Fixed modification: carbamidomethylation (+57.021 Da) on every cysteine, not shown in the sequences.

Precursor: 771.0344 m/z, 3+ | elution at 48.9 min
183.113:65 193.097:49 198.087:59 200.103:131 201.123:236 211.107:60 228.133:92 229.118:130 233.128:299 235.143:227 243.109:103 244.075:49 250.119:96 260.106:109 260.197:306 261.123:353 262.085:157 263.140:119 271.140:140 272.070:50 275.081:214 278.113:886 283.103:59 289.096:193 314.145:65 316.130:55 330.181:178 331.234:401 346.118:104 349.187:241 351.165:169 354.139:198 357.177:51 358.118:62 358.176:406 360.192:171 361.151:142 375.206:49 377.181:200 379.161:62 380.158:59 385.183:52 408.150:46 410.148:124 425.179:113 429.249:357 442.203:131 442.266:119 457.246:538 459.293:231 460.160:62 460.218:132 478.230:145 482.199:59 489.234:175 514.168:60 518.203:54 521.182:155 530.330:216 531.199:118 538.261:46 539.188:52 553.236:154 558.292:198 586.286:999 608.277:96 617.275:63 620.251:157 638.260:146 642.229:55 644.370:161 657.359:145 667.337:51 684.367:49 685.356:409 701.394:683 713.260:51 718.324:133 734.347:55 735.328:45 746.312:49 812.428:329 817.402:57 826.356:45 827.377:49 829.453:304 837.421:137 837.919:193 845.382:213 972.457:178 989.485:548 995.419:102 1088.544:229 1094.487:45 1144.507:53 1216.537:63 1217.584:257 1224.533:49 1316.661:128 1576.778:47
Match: GGYVTCPPYVEVCQGNAQAIK
How sure: 99%
Modified residues: only the fixed ones
Formula: C100H155N27O32S2
Calculated monoisotopic mass: 2310.0773 Da
Explained intensity: 62%
Organism: Leishmania mexicana
Precursor neutral mass: 2310.081 Da
Order not shown by the fragments: G1-Y3, P8-Y9, I20-K21
Ion assignments: 260.20 [y2 +IK]; 331.23 [y3 +A]; 459.29 [y4 +Q]; 530.33 [y5 +A]; 644.37 [y6 +N]; 701.39 [y7 +G]; 829.45 [y8 +Q]; 989.49 [y9 +C]; 1088.54 [y10 +V]; 1217.58 [y11 +E]; 1316.66 [y12 +V]; 1576.78 [y14 +PY]; 837.42 [y15(2+) +P]; 278.11 [b3 +GGY]; 377.18 [b4 +V]; 478.23 [b5 +T]; 638.26 [b6 +C]; 995.42 [b9 +PPY]; 1094.49 [b10 +V]; 442.27 [y4-17]; 684.37 [y7-17]; 812.43 [y8-17]; 972.46 [y9-17]; 260.11 [b3-18]; 460.22 [b5-18]; 620.25 [b6-18]; 250.12 [a3]; 349.19 [a4]; 243.11 [int. GNA]; 271.14 [int. AQA]; 314.15 [int. NAQ]; 346.12 [int. CQG]; 358.18 [int. PPY]; 360.19 [int. PYV]; 361.15 [int. VTC]; 385.18 [int. NAQA]; 457.25 [int. PPYV]; 460.16 [int. CQGN]; 489.23 [int. PYVE]; 518.20 [int. CPPY]; 586.29 [int. PPYVE]; 685.36 [int. PPYVEV]; 837.92 [y15(2+)+i]

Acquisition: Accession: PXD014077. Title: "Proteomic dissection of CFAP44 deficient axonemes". Sample from Leishmania mexicana MHOM/GT/2001/U1103. Conditions of this sample: strain: MHOM/GT/2001/U1103 Cas9 T7; material: flagellar skeletons (axonemes) of promastigotes; genotype: parental (Cas9 T7); extract: detergent- and salt-insoluble flagellar skeleton fraction. Proteolysis was carried out with trypsin. The mass spectrometer used was Q Exactive, with HCD as the fragmentation method.